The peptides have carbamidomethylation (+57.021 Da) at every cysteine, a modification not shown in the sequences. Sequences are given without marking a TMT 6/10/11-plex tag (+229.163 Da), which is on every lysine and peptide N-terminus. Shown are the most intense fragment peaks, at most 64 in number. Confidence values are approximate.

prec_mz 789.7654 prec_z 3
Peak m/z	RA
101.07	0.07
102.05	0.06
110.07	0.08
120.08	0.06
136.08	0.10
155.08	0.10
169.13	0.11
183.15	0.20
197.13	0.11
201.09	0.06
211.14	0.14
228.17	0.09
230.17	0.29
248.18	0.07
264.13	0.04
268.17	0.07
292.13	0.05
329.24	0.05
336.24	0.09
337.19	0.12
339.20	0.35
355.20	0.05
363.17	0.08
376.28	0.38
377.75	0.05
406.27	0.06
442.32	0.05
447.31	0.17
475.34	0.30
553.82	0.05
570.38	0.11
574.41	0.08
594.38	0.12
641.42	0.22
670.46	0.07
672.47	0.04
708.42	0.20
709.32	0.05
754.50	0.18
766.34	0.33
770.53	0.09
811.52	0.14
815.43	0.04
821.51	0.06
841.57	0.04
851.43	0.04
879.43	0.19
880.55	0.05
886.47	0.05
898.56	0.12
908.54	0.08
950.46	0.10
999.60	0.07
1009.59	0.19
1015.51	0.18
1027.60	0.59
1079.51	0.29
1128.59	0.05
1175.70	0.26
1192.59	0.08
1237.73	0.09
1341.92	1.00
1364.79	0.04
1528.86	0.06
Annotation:
376.28	y1
447.31	y2
594.38	y3
708.42	y4
821.51	y5
908.54	y6
1175.70	y9
709.32	b5
766.34	b6
879.43	b7
950.46	b8
1079.51	b9
1192.59	b10
815.43	b7-CH4SO
886.47	b8-CH4SO
1015.51	b9-CH4SO
1128.59	b10-CH4SO
851.43	a7
268.17	IPG internal
355.20	PGLS internal
102.05	Imm-E
120.08	Imm-F
230.17	tag ion
Suggested sequence: SMM(+15.99)GGGLAEIPGLSINFAK
Conf.: 0.55
Could also be: SM(+15.99)MGGGLAEIPGLSINFAK, 0.45
The doubt is over which residue is modified.
Source protein: Peroxisomal multifunctional enzyme type 2 (HSD17B4, P51659) | Observed mass: 2366.274 Da

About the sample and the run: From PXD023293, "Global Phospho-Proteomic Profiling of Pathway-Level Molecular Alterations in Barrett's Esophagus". The specimen is from Homo sapiens. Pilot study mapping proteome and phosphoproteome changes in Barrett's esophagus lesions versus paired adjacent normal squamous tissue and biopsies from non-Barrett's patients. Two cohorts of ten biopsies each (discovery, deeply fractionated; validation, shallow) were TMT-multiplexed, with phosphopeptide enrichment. Protease: trypsin. The instrument was Q Exactive HF-X. Fragment peaks have been charge-reduced to 1+ wherever their charge could be determined.